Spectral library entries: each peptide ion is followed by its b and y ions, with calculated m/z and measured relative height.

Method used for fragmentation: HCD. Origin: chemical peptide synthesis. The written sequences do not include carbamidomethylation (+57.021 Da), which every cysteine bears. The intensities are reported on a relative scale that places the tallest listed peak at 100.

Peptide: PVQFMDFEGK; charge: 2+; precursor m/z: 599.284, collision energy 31
147.113	36	y1
197.128	100	b2
204.134	67	y2
298.140	2	y5^2
325.187	50	b3
333.177	42	y3
472.255	47	b4
480.245	47	y4
501.223	1	y8^2
550.758	4	y9^2
595.272	30	y5
718.323	15	b6
726.313	38	y6
865.391	1	b7
873.381	61	y7
1001.440	50	y8
1100.508	41	y9

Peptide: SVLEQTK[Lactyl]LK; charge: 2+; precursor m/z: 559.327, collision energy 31
147.113	36	y1
187.108	100	b2
260.197	9	y2
281.184	1	y4^2
300.192	12	b3
345.213	1	y5^2
429.234	12	b4
460.313	11	y3
466.277	9	y7^2
486.274	1	b8^2
557.293	15	b5
561.361	27	y4
689.419	51	y5
818.462	71	y6
858.457	1	b7
931.546	88	y7

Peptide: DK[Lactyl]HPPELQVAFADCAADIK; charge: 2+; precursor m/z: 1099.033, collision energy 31
147.113	23	y1
260.197	48	y2
316.150	11	b2
375.224	11	y3
446.261	6	y4
453.209	100	b3
505.734	1	y9^2
517.298	2	y5
550.262	8	b4
594.306	3	b10^2
667.841	2	b11^2
711.358	3	y13^2
760.873	4	b13^2
775.880	1	y14^2
776.357	5	b6
863.393	1	y8
889.441	11	b7
911.925	1	b16^2
1017.500	1	b8
1116.568	6	b9
1187.605	13	b10
1308.625	2	y12
1334.674	6	b11
1520.738	6	b13
1550.752	2	y14

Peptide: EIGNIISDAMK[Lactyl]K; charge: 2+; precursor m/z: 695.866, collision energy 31
147.113	23	y1
243.134	14	b2
300.155	35	b3
347.229	37	y2
376.186	4	y6^2
414.198	11	b4
478.269	15	y3
527.282	8	b5
546.292	1	y9^2
549.307	18	y4
631.345	2	y11^2
664.333	13	y5
751.365	100	y6
842.425	1	b8
864.450	70	y7
977.534	14	y8
1091.577	9	y9
1148.598	24	y10
1261.682	1	y11